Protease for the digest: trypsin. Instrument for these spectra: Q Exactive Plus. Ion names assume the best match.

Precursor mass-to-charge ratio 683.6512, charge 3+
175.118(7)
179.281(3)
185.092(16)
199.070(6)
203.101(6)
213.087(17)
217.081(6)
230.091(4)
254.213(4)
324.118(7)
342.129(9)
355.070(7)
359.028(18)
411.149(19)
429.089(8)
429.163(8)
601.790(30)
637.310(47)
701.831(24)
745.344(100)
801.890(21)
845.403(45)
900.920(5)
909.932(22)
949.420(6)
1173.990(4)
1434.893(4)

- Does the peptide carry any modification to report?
  No.

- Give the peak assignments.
  175.118 is y1; 949.420 is y9; 601.790 is y11++; 637.310 is y12++; 701.831 is y13++; 745.344 is y14++; 801.890 is y15++; 845.403 is y16++; 909.932 is y17++; 900.920 is y17-H2O++; 213.087 is b2-H2O; 342.129 is b3-H2O; 429.163 is b4-H2O; 203.101 is a2; 185.092 is int(PS); 199.070 is int(ES-H2O); 217.081 is int(ES)

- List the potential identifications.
  ETESLSEAPRPSSEEASSR
Chance of being right: 99%

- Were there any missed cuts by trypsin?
  None present.